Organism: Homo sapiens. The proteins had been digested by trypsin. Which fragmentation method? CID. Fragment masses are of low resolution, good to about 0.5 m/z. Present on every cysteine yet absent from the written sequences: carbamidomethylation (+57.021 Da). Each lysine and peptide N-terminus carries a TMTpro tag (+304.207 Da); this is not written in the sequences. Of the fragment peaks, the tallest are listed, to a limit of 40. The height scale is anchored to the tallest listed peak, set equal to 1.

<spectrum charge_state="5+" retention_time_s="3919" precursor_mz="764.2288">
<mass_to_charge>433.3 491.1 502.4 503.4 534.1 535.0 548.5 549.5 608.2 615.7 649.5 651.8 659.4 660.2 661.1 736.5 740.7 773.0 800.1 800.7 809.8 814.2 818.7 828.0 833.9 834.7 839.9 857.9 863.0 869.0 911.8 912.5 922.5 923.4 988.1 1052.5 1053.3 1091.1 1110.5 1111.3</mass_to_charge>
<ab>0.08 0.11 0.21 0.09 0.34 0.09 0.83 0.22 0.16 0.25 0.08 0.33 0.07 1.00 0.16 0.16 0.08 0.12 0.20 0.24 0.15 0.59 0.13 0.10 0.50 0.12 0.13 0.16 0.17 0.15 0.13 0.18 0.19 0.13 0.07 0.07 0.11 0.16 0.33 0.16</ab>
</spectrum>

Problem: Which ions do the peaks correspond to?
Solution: b6^2 at 660.2 | y2 at 548.5 | y17^3 at 833.9 | b14^2 at 1110.5 | y6^2 at 651.8 | y2 M+1 at 549.5 | y9^2 at 800.1 | b11^2 or y11^2 at 922.5 | y3^2 at 491.1 | b13^2 at 1052.5

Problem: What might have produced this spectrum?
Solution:
1) QKPQEVPQENGMEDPSISFSKPK - 99%